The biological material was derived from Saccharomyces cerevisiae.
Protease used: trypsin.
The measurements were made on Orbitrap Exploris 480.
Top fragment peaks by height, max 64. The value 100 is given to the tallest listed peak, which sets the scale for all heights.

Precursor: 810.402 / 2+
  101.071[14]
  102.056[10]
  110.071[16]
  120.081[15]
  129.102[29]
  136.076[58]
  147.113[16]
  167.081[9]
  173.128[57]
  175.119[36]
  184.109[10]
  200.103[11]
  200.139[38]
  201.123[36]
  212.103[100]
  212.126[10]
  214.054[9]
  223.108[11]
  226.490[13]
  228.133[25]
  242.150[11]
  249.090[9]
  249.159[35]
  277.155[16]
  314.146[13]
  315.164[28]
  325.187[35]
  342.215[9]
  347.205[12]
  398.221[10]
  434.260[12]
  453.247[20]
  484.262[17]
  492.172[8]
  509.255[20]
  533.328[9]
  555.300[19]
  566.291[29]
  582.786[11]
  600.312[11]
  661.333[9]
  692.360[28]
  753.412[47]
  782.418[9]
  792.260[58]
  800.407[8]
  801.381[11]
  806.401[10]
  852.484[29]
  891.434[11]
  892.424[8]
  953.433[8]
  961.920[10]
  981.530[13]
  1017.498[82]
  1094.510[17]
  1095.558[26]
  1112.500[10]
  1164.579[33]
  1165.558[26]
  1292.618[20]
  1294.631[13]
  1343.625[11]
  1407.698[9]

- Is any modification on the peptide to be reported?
  Yes, the peptide has oxidation on M4.

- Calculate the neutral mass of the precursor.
  1618.789 Da, calculated as (m/z − 1.00728) × 2.

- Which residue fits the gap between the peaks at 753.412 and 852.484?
  The observed gap, 99.072, agrees with the residue mass of valine (V), 99.068.

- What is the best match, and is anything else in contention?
  - YLTM[Oxidation]NEVGYVSTVK, 99%

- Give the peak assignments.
  - immonium E, 102.056
- y1-H2O, 129.102
- immonium Y, 136.076
- y1, 147.113
- a2, 249.159
- b2, 277.155
- y4, 434.260
- y5, 533.328
- y7, 753.412
- y8, 852.484
- y9, 981.530
- y10, 1095.558
- y12, 1343.625

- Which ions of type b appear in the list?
  b2.

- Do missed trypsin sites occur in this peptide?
  No missed sites.